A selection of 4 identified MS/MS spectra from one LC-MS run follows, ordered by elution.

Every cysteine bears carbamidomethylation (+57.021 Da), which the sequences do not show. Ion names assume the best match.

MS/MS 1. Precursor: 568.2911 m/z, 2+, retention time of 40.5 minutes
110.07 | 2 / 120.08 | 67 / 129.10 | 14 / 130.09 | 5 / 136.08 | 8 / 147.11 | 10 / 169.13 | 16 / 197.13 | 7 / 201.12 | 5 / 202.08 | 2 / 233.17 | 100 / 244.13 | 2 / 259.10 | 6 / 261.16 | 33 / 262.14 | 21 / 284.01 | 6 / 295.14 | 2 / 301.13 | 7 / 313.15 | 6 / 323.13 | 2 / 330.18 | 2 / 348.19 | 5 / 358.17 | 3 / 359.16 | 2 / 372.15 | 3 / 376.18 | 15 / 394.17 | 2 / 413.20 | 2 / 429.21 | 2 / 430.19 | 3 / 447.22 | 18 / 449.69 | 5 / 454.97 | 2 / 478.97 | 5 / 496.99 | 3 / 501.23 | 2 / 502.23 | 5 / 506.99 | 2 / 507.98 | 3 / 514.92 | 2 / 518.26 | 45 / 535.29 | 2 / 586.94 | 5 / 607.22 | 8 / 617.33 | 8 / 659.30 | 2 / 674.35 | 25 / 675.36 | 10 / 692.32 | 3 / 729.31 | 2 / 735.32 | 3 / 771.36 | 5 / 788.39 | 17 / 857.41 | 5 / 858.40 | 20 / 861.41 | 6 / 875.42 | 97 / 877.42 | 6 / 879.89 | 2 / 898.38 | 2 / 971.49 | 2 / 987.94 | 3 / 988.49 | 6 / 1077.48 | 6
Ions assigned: imm F = 120.08, y1-H2O = 129.10, y1-NH3 = 130.09, y1 = 147.11, int. LS = 201.12, int. SN = 202.08, a2 = 233.17, y2-H2O = 244.13, int. SNG = 259.10, b2 = 261.16, y2 = 262.14, b3-H2O = 330.18, b3 = 348.19, y3-H2O = 358.17, y3-NH3 = 359.16, y3 = 376.18, y4-H2O = 429.21, y4-NH3 = 430.19, y4 = 447.22, y5-NH3 = 501.23, b5-NH3 = 502.23, y5 = 518.26, y6 = 617.33, y7 = 674.35, y8-NH3 = 771.36, y8 = 788.39, y9-NH3 = 858.40, y9 = 875.42
Best match: FLSNGVAANDK
Estimated probability: 0.99
Explained intensity: 77%
Protein match: Dual specificity protein phosphatase 21 (DUSP21, Q9H596)
Protein's organism: Homo sapiens
Precursor neutral mass: 1134.568 Da
Residues the ladder does not order: F1-L2

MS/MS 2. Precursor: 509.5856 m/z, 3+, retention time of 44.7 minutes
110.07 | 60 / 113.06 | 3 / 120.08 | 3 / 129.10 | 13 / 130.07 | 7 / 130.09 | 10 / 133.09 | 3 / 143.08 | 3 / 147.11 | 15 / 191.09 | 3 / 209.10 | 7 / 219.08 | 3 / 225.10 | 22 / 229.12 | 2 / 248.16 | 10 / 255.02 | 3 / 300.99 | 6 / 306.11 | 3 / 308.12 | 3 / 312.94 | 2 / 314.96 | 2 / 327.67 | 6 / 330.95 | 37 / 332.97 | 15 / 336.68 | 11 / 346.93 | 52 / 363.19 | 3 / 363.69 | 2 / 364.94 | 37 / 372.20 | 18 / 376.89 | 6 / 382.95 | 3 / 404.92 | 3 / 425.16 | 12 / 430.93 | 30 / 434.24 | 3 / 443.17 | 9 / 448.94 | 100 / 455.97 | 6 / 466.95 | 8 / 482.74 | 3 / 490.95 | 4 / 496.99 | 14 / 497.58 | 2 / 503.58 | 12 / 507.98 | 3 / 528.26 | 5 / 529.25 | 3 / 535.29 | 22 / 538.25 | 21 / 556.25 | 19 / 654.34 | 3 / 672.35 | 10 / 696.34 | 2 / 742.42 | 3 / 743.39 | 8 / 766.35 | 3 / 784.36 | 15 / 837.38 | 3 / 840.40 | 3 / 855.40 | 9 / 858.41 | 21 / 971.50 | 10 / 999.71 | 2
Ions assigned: imm H = 110.07, y1-H2O = 129.10, y1-NH3 = 130.09, y1 = 147.11, int. AM[+15.9949]-CO = 191.09, b2 = 209.10, int. AM[+15.9949] = 219.08, int. LD = 229.12, y2 = 248.16, int. AM[+15.9949]S = 306.11, y5-H2O²⁺ = 327.67, y5²⁺ = 336.68, y6-H2O²⁺ = 363.19, y6²⁺ = 372.20, b4-H2O = 425.16, y3 = 434.24, b4 = 443.17, p-H2O³⁺ = 503.58, a5 = 528.26, y4 = 535.29, b5-H2O = 538.25, b5 = 556.25, y5-H2O = 654.34, y5 = 672.35, y6 = 743.39, b7-H2O = 766.35, b7 = 784.36, b8-H2O = 837.38, y7-H2O = 840.40, b8 = 855.40, y7 = 858.41, y8 = 971.50
Best match: HAM[+15.9949]SLLDAHTWTK
Estimated probability: 0.99
Explained intensity: 47%
Protein match: Dual specificity protein phosphatase 18 (DUSP18, Q8NEJ0)
Protein's organism: Homo sapiens
Precursor neutral mass: 1525.735 Da
Residues the ladder does not order: H1-A2, M3-S4

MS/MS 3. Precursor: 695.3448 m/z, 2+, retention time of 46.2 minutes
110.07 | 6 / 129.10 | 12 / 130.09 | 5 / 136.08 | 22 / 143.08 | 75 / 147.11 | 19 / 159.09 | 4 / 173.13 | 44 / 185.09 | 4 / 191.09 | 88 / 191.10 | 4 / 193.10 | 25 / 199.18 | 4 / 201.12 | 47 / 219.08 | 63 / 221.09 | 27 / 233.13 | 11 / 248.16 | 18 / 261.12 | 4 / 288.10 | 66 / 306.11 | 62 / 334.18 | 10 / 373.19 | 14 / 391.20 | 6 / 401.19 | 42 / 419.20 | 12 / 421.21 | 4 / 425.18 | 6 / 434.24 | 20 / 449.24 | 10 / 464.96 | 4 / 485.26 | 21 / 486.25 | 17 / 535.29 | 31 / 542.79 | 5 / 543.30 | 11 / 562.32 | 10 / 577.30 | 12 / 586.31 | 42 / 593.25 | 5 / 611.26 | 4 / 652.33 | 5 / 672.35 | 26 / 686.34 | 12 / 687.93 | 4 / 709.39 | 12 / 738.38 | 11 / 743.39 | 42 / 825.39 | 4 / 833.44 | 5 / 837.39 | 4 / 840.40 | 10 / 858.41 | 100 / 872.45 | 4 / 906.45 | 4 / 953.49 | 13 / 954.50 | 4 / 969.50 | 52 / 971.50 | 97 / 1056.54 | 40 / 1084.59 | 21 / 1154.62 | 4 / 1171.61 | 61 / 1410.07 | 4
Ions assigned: imm H = 110.07, y1-H2O = 129.10, y1-NH3 = 130.09, y1 = 147.11, imm W = 159.09, int. SL-CO = 173.13, a2 = 191.09, int. SL = 201.12, b2 = 219.08, y2 = 248.16, b3-H2O = 288.10, b3 = 306.11, a4 = 391.20, b4-H2O = 401.19, b4 = 419.20, int. DAHT = 425.18, y3 = 434.24, y8²⁺ = 486.25, y4 = 535.29, y9²⁺ = 542.79, y10-H2O²⁺ = 577.30, y10²⁺ = 586.31, y5 = 672.35, p-H2O²⁺ = 686.34, y6 = 743.39, b8-H2O = 837.39, y7-H2O = 840.40, y7 = 858.41, y8-H2O = 953.49, y8 = 971.50, y9 = 1084.59, y10 = 1171.61
Best match: SMSLLDAHTWTK
Estimated probability: 0.99
Explained intensity: 70%
Protein match: Dual specificity protein phosphatase 21 (DUSP21, Q9H596)
Protein's organism: Homo sapiens
Precursor neutral mass: 1388.675 Da
Residues the ladder does not order: S1-M2

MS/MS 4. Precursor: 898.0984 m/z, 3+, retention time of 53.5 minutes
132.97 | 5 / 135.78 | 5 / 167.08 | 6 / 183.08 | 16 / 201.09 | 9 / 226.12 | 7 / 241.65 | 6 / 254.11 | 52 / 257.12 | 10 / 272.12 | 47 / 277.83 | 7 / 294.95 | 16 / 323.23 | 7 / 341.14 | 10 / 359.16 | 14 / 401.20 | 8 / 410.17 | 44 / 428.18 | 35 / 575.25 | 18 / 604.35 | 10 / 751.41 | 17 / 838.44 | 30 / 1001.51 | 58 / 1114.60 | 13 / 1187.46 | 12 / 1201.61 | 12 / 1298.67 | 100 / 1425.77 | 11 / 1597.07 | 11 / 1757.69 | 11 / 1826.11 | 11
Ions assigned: b2-H2O = 183.08, b2 = 201.09, int. QP = 226.12, b3-H2O = 254.11, int. QQ = 257.12, b3 = 272.12, b4-H2O = 341.14, b4 = 359.16, b5-H2O = 428.18, b6-H2O = 575.25, y5 = 604.35, y6 = 751.41, y7 = 838.44, y8 = 1001.51, y9 = 1114.60, y10 = 1201.61, y11 = 1298.67
Best match: [+42.0106]-ASASSFSSSQGVQQPSIYSFSQITR
Estimated probability: 0.90
Explained intensity: 74%
Protein match: Dual specificity protein phosphatase 21 (DUSP21, Q9H596)
Protein's organism: Homo sapiens
Precursor neutral mass: 2691.273 Da
Residues the ladder does not order: A1-S2, S5-Q14, S21-R25

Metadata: Source organism: Homo sapiens. The method of fragmentation was HCD.